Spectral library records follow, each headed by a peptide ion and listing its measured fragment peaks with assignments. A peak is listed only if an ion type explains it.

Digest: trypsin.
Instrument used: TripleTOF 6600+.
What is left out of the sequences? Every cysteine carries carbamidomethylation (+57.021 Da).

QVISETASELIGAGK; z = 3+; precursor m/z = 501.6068
129.104	38	y(1)-H2O
204.133	25	y(2)
211.107	25	b(2)-NH3
324.197	25	b(3)-NH3
332.198	63	y(4)
445.280	100	y(5)
557.290	38	b(5)
558.364	61	y(6)
687.407	38	y(7)
774.439	50	y(8)
798.398	38	b(8)-H2O
Assignment confidence: secure, 99%

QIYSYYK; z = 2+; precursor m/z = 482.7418
129.101	15	y(1)-H2O
130.085	7	y(1)-NH3
136.075	51	immonium Y
147.110	14	y(1)
214.156	28	a(2)
223.108	9	YS-CO internal
225.124	5	b(2)-NH3
251.105	8	YS internal
310.176	21	y(2)
388.183	9	b(3)-NH3
473.238	22	y(3)
560.271	68	y(4)
637.295	8	b(5)-H2O
723.336	100	y(5)
800.365	9	b(6)-H2O
801.356	2	b(6)-NH3
836.422	4	y(6)
Assignment confidence: secure, 99%

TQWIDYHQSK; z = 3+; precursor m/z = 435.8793
136.077	9	immonium Y
147.112	9	y(1)
212.105	13	b(2)-H2O
230.115	56	b(2)
331.664	17	y(5) 2+
362.204	11	y(3)
415.200	9	WID internal
445.724	24	y(7) 2+
499.263	11	y(4)
593.786	11	y(9)-H2O 2+
594.283	19	y(9)-NH3 2+
627.275	4	b(5)-NH3
662.337	4	y(5)
760.317	4	y(6)-NH3
777.353	73	y(6)
890.439	17	y(7)
1059.491	56	y(8)-NH3
1076.512	100	y(8)
1204.573	7	y(9)
1305.622	30	precursor
Assignment confidence: secure, 99%